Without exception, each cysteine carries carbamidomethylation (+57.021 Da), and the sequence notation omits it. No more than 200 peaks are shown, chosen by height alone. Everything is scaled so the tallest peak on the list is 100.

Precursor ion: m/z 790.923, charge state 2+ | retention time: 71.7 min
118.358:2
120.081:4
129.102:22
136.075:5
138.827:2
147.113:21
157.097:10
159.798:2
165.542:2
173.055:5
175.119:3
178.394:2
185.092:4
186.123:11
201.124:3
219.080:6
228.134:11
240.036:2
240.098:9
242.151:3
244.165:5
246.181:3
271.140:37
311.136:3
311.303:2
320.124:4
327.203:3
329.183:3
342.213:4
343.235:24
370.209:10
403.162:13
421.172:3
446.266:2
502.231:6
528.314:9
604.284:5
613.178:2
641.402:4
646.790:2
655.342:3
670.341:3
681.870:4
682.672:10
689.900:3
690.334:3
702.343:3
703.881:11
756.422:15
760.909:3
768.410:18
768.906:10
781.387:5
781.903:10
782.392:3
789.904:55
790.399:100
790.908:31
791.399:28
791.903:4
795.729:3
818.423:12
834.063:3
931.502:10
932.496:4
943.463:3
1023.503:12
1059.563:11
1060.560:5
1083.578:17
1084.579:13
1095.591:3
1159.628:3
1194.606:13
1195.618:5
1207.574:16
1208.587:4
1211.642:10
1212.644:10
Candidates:
#1 (carb)-INVQNNVDLGQPVK - 0.99
Modifications: carbamylation on the N-terminus | Calculated mass: 1579.8318 Da | Explained intensity: 32% | Bonds covered: 10 of 13 | Protein match: Nucleolus and neural progenitor protein (NEPRO, Q6NW34) | Protein's organism: Homo sapiens | Order not fixed by the main ion series: N5-V7, G10-Q11
Assigned peaks: 129.102 is a1, 147.113 is y1, 157.097 is b1, 228.134 is int(VQ), 246.181 is y2, 271.140 is b2, 342.213 is a3, 343.235 is y3, 370.209 is b3, 528.314 is y5, 641.402 is y6, 756.422 is y7, 1083.578 is y10, 1084.579 is y10 isotope, 1194.606 is y11-NH3, 1195.618 is y11-NH3 isotope, 1211.642 is y11, 1212.644 is y11 isotope

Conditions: Species: Homo sapiens. Protease: trypsin. How were the ions fragmented? By HCD.